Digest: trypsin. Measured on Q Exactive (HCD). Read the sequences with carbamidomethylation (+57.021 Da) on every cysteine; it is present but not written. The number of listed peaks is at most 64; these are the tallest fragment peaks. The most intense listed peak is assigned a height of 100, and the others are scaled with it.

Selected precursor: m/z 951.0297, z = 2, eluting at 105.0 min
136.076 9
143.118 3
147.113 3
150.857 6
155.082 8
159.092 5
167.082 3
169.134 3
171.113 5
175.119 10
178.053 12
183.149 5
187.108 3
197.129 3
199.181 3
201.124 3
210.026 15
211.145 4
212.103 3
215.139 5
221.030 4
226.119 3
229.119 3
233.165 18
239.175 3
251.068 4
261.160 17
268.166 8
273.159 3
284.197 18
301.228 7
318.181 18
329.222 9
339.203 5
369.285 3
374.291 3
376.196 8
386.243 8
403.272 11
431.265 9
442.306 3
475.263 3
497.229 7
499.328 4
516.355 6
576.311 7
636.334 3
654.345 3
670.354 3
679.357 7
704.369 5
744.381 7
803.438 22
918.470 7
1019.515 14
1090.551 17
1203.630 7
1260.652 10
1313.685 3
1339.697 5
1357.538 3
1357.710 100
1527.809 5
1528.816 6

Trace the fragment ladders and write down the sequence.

From precursor m/z 951.0297 and charge 2+, the neutral mass comes to 1900.045 Da.

y ladder, read from the C-terminal end, beginning with water plus a proton (19.018):
y1 175.119: +156.101 = R
y3 376.196: +201.077 = maybe N + S; order not shown
y4 475.263: +99.067 = V
y5 576.311: +101.048 = T
y6 704.369: +128.058 = Q
y7 803.438: +99.069 = V
y8 918.470: +115.032 = D
y9 1019.515: +101.045 = T
y10 1090.551: +71.036 = A
y11 1203.630: +113.079 = L/I
y12 1260.652: +57.022 = G
y13 1357.710: +97.058 = P
y15 1527.809: +170.099 = maybe A + V, or G + L/I; order not shown
The gap from the last y ion to the whole peptide (MH+) is 373.24, which corresponds to a gap that this step does not resolve

Beginning at a proton (1.007), read the b ions from the N-terminus:
b2 261.160: +260.153 = maybe F + L/I; order not shown
b4 431.265: +170.105 = maybe A + V, or G + L/I; order not shown

Across the two ladders, b 261.160 to the complement of y 1527.809: 113.09 = L/I
Across the two ladders, b 431.265 to the complement of y 1527.809: 57.01 = G
Across the two ladders, b 431.265 to the complement of y 1357.710: 113.08 = L/I

Partial sequence: [260.153 Da]LGLPGLATDVQTV[201.077 Da]R. Read L as L or I.

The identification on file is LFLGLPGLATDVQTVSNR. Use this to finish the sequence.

260.153 = LF (calculated 260.152)
201.077 = SN (calculated 201.075)
Total: 1900.042 Da calculated, 1900.045 Da from the precursor.

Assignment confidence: very strong
Labelled peaks:
- 143.118: int(LG-CO)
- 155.082: int(PG)
- 171.113: int(LG)
- 175.119: y1
- 183.149: int(LP-CO)
- 187.108: int(VS)
- 201.124: int(TV)
- 211.145: int(LP)
- 233.165: a2
- 261.160: b2
- 268.166: int(GLP)
- 284.197: int(LGL)
- 318.181: int(FLG)
- 339.203: int(PGLA)
- 376.196: y3
- 403.272: a4
- 431.265: b4
- 475.263: y4
- 576.311: y5
- 670.354: y13-H2O 2+
- 679.357: y13 2+
- 704.369: y6
- 803.438: y7
- 918.470: y8
- 1019.515: y9
- 1090.551: y10
- 1203.630: y11
- 1260.652: y12
- 1339.697: y13-H2O
- 1357.710: y13
- 1527.809: y15
- 1528.816: y15 iso1